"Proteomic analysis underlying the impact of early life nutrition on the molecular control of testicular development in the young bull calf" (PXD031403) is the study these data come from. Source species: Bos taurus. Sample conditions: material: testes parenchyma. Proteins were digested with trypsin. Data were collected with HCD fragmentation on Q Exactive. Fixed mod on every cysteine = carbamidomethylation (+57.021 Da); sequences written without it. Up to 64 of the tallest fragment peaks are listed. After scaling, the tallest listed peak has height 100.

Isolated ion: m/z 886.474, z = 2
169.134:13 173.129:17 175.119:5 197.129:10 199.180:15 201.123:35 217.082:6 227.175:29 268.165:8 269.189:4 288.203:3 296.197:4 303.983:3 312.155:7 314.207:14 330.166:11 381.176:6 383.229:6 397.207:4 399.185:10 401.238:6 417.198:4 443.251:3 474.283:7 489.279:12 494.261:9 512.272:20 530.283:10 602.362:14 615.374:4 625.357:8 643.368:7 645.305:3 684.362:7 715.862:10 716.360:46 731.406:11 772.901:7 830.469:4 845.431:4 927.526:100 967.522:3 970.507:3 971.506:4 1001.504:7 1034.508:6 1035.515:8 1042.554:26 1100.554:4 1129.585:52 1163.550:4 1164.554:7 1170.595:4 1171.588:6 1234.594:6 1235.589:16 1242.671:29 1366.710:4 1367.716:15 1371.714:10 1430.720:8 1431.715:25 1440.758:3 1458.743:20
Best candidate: SLLSELSDPVELRVAGS
Confidence: 0.99
Not ruled out: none in contention
Mods: none | Molecular formula: C76H130N20O28 | Share of listed intensity explained: 68% | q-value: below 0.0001 | Species: Bos taurus | Neutral mass: 1770.933 Da | Order taken from the database: S1-L2, R13-S17
Annotated peaks: 489.279 (y5+), 602.362 (y6+), 731.406 (y7+), 830.469 (y8+), 927.526 (y9+), 1042.554 (y10+), 1129.585 (y11+), 1242.671 (y12+), 1371.714 (y13+), 1458.743 (y14+), 201.123 (b2+), 314.207 (b3+), 401.238 (b4+), 530.283 (b5+), 643.368 (b6+), 845.431 (b8+), 1170.595 (b11+), 296.197 (b3-H2O+), 383.229 (b4-H2O+), 512.272 (b5-H2O+), 625.357 (b6-H2O+), 173.129 (a2+), 615.374 (a6+), 169.134 (int PV-CO), 197.129 (int PV), 199.180 (int LL-CO), 217.082 (int SE), 227.175 (int LL), 312.155 (int DPV), 330.166 (int LSE), 399.185 (int SDPV), 417.198 (int SELS), 443.251 (int LLSE), 1171.588 (b11+ iso1)